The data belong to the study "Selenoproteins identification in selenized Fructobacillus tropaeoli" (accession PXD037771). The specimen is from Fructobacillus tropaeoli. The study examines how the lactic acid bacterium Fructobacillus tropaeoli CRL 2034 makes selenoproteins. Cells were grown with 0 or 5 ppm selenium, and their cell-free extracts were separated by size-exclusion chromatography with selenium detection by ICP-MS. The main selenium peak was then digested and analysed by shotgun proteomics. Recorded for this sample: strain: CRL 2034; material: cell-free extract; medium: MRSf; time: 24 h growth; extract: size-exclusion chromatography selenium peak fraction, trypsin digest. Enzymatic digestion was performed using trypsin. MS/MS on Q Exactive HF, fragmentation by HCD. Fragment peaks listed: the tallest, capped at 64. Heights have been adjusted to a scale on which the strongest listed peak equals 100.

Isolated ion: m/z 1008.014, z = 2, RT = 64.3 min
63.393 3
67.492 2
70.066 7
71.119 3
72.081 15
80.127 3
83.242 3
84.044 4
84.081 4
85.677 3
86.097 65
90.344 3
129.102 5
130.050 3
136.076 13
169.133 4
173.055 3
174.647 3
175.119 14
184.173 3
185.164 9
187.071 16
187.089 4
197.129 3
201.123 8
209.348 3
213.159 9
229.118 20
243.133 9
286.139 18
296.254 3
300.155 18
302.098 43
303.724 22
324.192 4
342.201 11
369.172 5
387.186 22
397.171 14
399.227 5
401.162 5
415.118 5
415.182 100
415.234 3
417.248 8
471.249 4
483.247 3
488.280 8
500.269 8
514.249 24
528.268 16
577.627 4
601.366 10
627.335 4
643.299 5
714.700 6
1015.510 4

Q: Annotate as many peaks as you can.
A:
- y1 +R, 175.119
- y3 +LE, 417.248
- y4 +A, 488.280
- y5 +L, 601.366
- b2 +ID, 229.118
- b3 +G, 286.139
- b4 +E, 415.182
- b5 +I, 528.268
- b6 +V, 627.335
- b4-H2O, 397.171
- a2, 201.123
- a4, 387.186
- a5, 500.269
- internal DG, 173.055
- internal IV-CO, 185.164
- internal GE, 187.071
- internal IV, 213.159
- internal EI, 243.133
- internal GEI, 300.155
- internal DGE, 302.098
- internal EIV-H2O, 324.192
- internal EIV, 342.201
- internal GEIV, 399.227
- imm(V), 72.081
- imm(E-H2O), 84.044
- imm(L/I), 86.097

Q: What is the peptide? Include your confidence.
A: IDGEIVELDTVDDLALER
Probability correct: 0.99

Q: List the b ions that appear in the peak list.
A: b2, b3, b4, b5 and b6.